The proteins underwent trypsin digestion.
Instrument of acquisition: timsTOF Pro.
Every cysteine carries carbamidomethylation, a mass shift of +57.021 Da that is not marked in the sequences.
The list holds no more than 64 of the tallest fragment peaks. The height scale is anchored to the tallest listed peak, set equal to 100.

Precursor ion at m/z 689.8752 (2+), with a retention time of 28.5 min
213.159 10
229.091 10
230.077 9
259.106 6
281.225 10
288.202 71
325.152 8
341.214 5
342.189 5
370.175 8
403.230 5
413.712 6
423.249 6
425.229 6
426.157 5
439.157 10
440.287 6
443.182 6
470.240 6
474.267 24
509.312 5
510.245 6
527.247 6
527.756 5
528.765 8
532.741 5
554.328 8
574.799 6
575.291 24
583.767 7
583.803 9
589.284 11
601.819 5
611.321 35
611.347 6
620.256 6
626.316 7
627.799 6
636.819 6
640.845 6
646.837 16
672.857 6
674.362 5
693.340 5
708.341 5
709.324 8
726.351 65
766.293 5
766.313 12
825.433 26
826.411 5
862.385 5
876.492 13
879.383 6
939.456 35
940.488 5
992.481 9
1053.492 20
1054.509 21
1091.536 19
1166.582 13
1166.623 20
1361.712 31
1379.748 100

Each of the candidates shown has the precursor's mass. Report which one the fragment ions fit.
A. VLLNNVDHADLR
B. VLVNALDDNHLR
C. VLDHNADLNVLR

A, VLLNNVDHADLR. In terms of matched b and y ions, the counts are 16 for A, 5 for B and 6 for C.

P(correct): 0.99
What each peak is: 288.202 -> y2, 726.351 -> y6, 611.321 -> y5, 939.456 -> y8, 825.433 -> y7, 575.291 -> y10-NH3++, 474.267 -> y4, 1053.492 -> y9, 1091.536 -> b10, 1166.582 -> y10, 213.159 -> b2, 229.091 -> internal NN, 439.157 -> internal DHAD, 583.803 -> y10++, 709.324 -> y6-NH3, 554.328 -> b5, 470.240 -> y8++, 574.799 -> y10-H2O++, 527.247 -> y9++, 440.287 -> b4, 708.341 -> y6-H2O, 403.230 -> y3